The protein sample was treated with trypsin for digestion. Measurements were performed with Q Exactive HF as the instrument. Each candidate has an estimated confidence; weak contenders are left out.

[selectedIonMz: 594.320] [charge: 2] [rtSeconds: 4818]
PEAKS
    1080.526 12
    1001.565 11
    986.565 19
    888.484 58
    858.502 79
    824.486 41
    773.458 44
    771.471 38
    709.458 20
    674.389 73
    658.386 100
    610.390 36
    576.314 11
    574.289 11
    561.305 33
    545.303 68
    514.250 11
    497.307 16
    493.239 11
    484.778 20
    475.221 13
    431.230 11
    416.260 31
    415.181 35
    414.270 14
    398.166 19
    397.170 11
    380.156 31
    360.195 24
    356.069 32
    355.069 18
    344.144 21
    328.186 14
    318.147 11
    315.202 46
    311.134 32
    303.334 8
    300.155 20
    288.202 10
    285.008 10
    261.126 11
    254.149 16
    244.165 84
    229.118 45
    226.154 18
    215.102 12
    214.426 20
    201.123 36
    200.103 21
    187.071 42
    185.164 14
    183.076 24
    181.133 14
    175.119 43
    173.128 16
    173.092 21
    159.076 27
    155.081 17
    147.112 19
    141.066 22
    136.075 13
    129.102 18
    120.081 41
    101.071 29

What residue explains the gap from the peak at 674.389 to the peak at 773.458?
The observed gap, 99.069, agrees with the residue mass of valine (V), 99.068.

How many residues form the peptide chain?
A total of 11 residues.

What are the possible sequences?
ADLDVIM(ox)VAPK
Confidence: 99%
Alternative assignments: n/a

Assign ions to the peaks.
244.165 y2 | 674.389 y6 | 888.484 y8 | 315.202 y3 | 773.458 y7 | 187.071 b2 | 824.486 y8-CH4SO | 610.390 y6-CH4SO | 415.181 b4 | 561.305 y5 | 159.076 a2 | 360.195 int VIM(ox) | 344.144 int DLD | 300.155 b3 | 709.458 y7-CH4SO | 147.112 y1 | 129.102 y1-H2O | 226.154 y2-H2O | 497.307 y5-CH4SO | 414.270 y4 | 328.186 int LDV | 475.221 int DVIM(ox) | 1001.565 y9 | 431.230 int IM(ox)VA | 514.250 b5 | 318.147 int M(ox)VA | 397.170 b4-H2O

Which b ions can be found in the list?
b2, b3, b4 and b5.